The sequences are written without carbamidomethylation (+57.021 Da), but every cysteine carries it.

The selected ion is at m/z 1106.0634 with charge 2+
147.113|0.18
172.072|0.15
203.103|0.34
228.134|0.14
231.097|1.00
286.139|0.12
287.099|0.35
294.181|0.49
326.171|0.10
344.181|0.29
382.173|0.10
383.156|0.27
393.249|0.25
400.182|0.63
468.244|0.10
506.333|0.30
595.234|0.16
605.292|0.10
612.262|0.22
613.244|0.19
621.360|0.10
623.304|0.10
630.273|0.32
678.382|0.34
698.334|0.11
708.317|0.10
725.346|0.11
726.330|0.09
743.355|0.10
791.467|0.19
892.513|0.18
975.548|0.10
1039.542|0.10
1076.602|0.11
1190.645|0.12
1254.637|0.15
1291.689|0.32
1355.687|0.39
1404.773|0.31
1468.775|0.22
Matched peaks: {"y1": 147.113, "int. NG": 172.072, "a2": 203.103, "int. LN": 228.134, "b2": 231.097, "int. GDI": 286.139, "int. NGD": 287.099, "y2": 294.181, "b3-18": 326.171, "b3": 344.181, "y3": 393.249, "int. LNGD": 400.182, "y4": 506.333, "b6-18": 612.262, "b6-17": 613.244, "y5": 621.360, "b6": 630.273, "y6": 678.382, "b7-18": 725.346, "b7-17": 726.330, "b7": 743.355, "y7": 791.467, "y8": 892.513, "y9-64": 975.548, "y9": 1039.542, "y10-64": 1076.602, "y11-64": 1190.645, "y11": 1254.637, "y12-64": 1291.689, "y12": 1355.687, "y13-64": 1404.773, "y13": 1468.775}
Candidate: TELNGDIITNTM[+15.9949]TLGDIVFK
Chance of being right: 99%
Modifications: oxidation on M12 | Molecular formula: C96H159N23O34S | Monoisotopic mass: 2210.1141 Da | Precursor error: -0.8 ppm | Share of listed intensity explained: 88% | Protein match: Fatty acid-binding protein, liver (FABP1, P07148) | Residues: 102-121 | Protein's organism: Homo sapiens

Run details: Species: Homo sapiens. Sample details: clinical group: histologically normal; time: fetal; material: liver; extract: basic reversed-phase peptide fractionation; method: basic reversed-phase fractionation, LTQ Orbitrap Elite; fraction: 15. Note that fragmentation was by HCD.